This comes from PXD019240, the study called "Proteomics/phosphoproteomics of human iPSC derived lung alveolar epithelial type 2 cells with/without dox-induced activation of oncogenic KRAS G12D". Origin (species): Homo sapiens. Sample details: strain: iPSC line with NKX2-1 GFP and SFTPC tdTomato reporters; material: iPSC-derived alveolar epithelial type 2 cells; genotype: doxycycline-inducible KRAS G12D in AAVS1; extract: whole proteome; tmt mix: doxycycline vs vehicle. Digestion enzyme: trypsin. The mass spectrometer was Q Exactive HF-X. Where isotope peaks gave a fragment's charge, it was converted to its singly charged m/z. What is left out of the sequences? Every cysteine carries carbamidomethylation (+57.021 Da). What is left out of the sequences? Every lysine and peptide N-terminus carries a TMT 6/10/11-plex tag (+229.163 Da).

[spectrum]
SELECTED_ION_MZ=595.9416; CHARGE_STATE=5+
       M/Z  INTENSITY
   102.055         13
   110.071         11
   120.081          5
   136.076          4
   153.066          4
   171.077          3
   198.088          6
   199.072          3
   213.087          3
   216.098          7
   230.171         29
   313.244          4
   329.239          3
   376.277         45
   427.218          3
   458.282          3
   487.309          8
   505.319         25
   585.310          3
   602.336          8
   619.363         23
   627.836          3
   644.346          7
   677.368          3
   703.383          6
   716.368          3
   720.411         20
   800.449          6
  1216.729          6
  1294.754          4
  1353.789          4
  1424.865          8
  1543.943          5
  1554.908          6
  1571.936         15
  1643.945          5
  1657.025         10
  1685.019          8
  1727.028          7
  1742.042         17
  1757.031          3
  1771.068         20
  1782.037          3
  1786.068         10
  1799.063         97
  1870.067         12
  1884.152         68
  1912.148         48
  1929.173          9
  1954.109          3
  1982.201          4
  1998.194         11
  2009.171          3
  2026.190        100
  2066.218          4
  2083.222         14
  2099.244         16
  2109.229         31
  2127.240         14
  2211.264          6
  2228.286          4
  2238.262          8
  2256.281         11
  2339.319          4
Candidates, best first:
  VEADRPGKLFIGGLNTETNEK | 0.99
Mass error: +0.7 ppm
Bonds covered: 16 of 20
Neutral mass: 2974.672 Da
Residues whose order the peaks leave open: A3-D4, P6-L9
Fragment assignments: 376.277 (y1 +K); 505.319 (y2 +E); 619.363 (y3 +N); 720.411 (y4 +T); 329.239 (b1 +V); 458.282 (b2 +E); 644.346 (b4 +AD); 800.449 (b5 +R); 1424.865 (b9); 1571.936 (b10 +F); 1685.019 (b11 +I); 1742.042 (b12 +G); 1799.063 (b13 +G); 1912.148 (b14 +L); 2026.190 (b15 +N); 2127.240 (b16 +T); 2256.281 (b17 +E); 487.309 (y2-H2O); 602.336 (y3-NH3); 703.383 (y4-NH3); 1294.754 (b8-NH3); 1554.908 (b10-NH3); 1782.037 (b13-NH3); 2009.171 (b15-NH3); 2109.229 (b16-H2O); 2238.262 (b17-H2O); 2339.319 (b18-H2O); 1543.943 (a10); 1657.025 (a11); 1771.068 (a13); 1884.152 (a14); 1998.194 (a15); 2099.244 (a16); 2228.286 (a17); 198.088 (int. NT-H2O); 216.098 (int. NT); 102.055 (immonium E); 120.081 (immonium F); 230.171 (whole tag)